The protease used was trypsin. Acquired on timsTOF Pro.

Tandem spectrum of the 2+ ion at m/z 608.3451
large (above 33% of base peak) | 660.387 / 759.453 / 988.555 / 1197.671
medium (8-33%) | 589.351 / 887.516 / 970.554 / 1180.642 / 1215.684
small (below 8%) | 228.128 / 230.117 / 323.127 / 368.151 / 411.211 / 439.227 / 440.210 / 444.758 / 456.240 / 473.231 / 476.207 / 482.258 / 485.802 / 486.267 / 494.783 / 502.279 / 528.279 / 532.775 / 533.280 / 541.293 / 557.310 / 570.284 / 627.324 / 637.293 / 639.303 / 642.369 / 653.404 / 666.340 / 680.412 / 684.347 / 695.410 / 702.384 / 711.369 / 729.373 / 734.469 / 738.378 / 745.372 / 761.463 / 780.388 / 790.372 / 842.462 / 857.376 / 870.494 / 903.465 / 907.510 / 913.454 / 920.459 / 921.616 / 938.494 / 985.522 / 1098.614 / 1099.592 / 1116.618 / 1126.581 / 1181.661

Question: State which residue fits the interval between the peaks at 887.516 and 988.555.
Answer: The residue matching the gap of 101.039 is threonine (T), residue mass 101.048.

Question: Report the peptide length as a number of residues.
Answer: 11 residues long.

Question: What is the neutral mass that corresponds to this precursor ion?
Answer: It is 1214.676 Da, since (m/z − 1.00728) × 2 gives that value.

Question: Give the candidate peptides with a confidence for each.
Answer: VQTQVAESILK
How sure: 99%

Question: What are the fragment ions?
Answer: 439.227 is b4-18; 440.210 is b4-17; 486.267 is y9-17(2+); 494.783 is y9(2+); 589.351 is y5; 660.387 is y6; 738.378 is b7-18; 759.453 is y7; 870.494 is y8-17; 887.516 is y8; 938.494 is b9-18; 970.554 is y9-18; 988.555 is y9; 1098.614 is y10-18; 1099.592 is y10-17; 1116.618 is y10; 1215.684 is precursor

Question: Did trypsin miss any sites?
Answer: No, none.